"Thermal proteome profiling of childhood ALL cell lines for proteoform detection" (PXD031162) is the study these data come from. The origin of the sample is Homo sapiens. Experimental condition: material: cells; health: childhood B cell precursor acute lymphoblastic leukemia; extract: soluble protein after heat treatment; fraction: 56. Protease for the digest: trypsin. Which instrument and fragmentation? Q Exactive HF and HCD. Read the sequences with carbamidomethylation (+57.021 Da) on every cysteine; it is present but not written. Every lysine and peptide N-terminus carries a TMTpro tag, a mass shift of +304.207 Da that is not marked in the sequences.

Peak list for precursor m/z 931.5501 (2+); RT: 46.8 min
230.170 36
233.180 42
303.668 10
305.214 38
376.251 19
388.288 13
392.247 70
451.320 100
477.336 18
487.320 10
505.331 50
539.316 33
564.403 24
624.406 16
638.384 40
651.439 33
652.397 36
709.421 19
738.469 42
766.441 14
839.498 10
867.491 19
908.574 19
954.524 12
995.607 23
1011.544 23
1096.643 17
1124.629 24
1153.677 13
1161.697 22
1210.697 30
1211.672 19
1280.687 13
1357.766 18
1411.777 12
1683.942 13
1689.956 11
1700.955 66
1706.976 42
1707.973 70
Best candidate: SLFGGTSGLSSLK (99%)
Theoretical neutral mass: 1861.0806 Da
Mass error: +2.7 ppm
Matched intensity: 60%
Backbone bonds with an ion: 12 of 12
Neutral mass: 1861.086 Da
Annotated peaks:
y1	451.32
b1	392.25
b2	505.33
y4	738.47
whole tag	305.21
b3	652.40
y3	651.44
y10	1210.70
b9	1124.63
y2	564.40
b8	1011.54
y7	995.61
y6	908.57
b4	709.42
b6	867.49
a2	477.34
y11	1357.77
a3	624.41
b5	766.44
y9	1153.68
b11-18	1280.69
b7	954.52
b12	1411.78
b2-18	487.32
a6	839.50